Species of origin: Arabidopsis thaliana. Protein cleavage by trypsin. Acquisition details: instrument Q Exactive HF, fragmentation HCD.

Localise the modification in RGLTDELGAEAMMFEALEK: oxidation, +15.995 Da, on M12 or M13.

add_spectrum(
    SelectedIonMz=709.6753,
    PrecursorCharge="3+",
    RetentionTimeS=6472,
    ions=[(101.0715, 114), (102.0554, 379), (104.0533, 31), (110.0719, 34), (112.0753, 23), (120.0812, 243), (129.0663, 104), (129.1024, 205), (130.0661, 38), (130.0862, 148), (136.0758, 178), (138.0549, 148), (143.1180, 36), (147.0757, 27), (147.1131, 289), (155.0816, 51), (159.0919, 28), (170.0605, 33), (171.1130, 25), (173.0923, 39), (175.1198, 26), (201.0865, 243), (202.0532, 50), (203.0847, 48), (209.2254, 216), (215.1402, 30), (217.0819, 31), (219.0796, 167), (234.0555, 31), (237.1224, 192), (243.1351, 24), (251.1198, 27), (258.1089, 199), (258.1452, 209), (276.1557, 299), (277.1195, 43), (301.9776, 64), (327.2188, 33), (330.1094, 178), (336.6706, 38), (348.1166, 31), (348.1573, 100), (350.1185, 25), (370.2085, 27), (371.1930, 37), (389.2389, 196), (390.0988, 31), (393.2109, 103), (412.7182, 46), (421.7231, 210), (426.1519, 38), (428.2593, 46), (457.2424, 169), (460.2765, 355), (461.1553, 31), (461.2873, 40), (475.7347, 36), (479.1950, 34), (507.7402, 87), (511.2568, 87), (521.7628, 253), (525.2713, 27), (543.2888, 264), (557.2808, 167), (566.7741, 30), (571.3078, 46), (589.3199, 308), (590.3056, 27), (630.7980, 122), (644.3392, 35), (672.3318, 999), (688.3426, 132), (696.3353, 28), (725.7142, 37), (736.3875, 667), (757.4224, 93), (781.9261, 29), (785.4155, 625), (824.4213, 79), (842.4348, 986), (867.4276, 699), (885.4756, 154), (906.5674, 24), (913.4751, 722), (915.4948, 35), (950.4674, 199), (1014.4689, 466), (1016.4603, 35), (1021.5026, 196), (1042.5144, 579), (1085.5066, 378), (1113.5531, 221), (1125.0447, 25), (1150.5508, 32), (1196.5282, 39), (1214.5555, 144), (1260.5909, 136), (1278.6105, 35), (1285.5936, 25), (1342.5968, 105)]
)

M12, not M13, is consistent with b12²⁺ at 630.7980, y7 at 867.4276 and b12 at 1260.5909. Modification site M12, peptide RGLTDELGAEAM[Oxidation]MFEALEK.

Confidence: 99%
Peak identities:
101.0715	internal GA-CO
102.0554	imm(E)
104.0533	imm(M)
120.0812	imm(F)
129.0663	internal GA
129.1024	y1-H2O
130.0661	y2-NH3²⁺
130.0862	y1-NH3
143.1180	internal GL-CO
147.1131	y1
171.1130	internal GL
173.0923	internal AE-CO
201.0865	internal AE
215.1402	internal LT
217.0819	internal TD
219.0796	internal AM[Oxidation]
243.1351	internal EL
258.1089	internal GAE
258.1452	y2-H2O
276.1557	y2
277.1195	internal FE
327.2188	b3
336.6706	b6²⁺
348.1573	internal FEA
350.1185	internal AM[Oxidation]M
371.1930	internal ELGA
389.2389	y3
393.2109	b7²⁺
412.7182	b8-H2O²⁺
421.7231	b8²⁺
426.1519	internal M[Oxidation]MF
428.2593	b4
457.2424	b9²⁺
460.2765	y4
475.7347	y8-CH4SO²⁺
479.1950	internal MFEA
507.7402	y8²⁺
521.7628	b10²⁺
543.2888	b5
557.2808	b11²⁺
571.3078	y5-H2O
589.3199	y5
630.7980	b12²⁺
644.3392	a6
672.3318	b6
688.3426	precursor-CH4SO³⁺
736.3875	y6
757.4224	a7
785.4155	b7
824.4213	b8-H2O
842.4348	b8
867.4276	y7
885.4756	a9
913.4751	b9
950.4674	y8-CH4SO
1014.4689	y8
1021.5026	y9-CH4SO
1042.5144	b10
1085.5066	y9
1113.5531	b11
1150.5508	y10-CH4SO
1196.5282	y10-H2O
1214.5555	y10
1260.5909	b12
1278.6105	y12-CH4SO
1285.5936	y11
1342.5968	y12